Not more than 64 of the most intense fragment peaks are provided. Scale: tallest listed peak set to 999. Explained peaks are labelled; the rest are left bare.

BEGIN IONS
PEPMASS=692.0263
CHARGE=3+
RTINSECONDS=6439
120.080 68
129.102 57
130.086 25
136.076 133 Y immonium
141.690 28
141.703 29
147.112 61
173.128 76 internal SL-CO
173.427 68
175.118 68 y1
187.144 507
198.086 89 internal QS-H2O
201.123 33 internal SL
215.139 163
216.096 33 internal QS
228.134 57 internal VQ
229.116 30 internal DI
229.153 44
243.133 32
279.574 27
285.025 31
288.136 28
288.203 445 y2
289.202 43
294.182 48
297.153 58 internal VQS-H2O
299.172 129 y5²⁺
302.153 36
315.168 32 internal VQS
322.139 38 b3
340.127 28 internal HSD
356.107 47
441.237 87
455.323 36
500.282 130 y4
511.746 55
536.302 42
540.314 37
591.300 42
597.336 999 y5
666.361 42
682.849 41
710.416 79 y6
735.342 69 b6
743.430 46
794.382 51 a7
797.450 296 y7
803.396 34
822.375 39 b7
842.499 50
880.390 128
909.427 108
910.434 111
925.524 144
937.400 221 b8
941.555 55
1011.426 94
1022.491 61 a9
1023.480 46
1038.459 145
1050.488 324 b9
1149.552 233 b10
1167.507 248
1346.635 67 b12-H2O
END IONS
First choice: TGYIYHSDIVQSLPPDLR
Confidence: very strong, 99%
Could also be: none close
Modifications: none
Share of listed intensity explained: 57%
Bonds covered: 12 of 17
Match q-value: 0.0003
Observed mass: 2073.057 Da
Cleavage: one end was not made by the enzyme
Residues the ladder does not order: T1-Y3, I4-H6, P15-D16

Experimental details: The biological material was derived from Homo sapiens. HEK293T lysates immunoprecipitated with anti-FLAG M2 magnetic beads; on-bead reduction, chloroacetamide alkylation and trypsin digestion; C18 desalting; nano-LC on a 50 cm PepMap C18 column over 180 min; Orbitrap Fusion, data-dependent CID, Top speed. The proteins underwent trypsin digestion. Peptides were fragmented with HCD and the spectra were recorded on Orbitrap Fusion.